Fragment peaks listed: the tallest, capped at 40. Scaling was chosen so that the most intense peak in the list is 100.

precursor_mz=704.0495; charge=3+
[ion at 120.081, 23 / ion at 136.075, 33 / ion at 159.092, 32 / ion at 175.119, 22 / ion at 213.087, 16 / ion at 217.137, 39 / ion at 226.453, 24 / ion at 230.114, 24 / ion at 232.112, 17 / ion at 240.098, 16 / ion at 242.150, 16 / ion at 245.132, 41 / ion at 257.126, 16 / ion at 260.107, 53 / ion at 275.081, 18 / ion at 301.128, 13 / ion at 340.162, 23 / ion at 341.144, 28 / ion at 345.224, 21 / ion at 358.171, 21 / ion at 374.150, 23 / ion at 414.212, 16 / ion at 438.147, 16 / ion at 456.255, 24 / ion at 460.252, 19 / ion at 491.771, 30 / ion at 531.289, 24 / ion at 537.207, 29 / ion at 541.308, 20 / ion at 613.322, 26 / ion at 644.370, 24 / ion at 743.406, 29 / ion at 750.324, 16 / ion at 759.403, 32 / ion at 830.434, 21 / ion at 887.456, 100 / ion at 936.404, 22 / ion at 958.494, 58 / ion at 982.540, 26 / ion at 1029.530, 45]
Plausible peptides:
1) MLLASLNPAAVAAGADIADAVR, 0.99
Mods: none; Molecular formula: C91H156N26O29S; Calculated monoisotopic mass: 2109.1252 Da; Cleavages seen: 13 of 21; Precursor neutral mass: 2109.127 Da; Residues whose order the peaks leave open: M1-L2, L3-N7, P8-A10, A20-V21
Peak assignments:
175.119,y1
345.224,y3
460.252,y4
531.289,y5
644.370,y6
759.403,y7
830.434,y8
887.456,y9
958.494,y10
1029.530,y11
245.132,b2
743.406,b7
982.540,b10
217.137,a2
242.150,int(AAV)

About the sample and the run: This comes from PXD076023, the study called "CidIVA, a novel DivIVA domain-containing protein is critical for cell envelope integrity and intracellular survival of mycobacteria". Recorded for this sample: organism: Mycobacterium smegmatis; material: cell lysate immunoprecipitate; treatment: anti-FLAG pull-down; time: 12 h growth. The digest was prepared with trypsin. Instrument = orbitrap; fragmentation = HCD.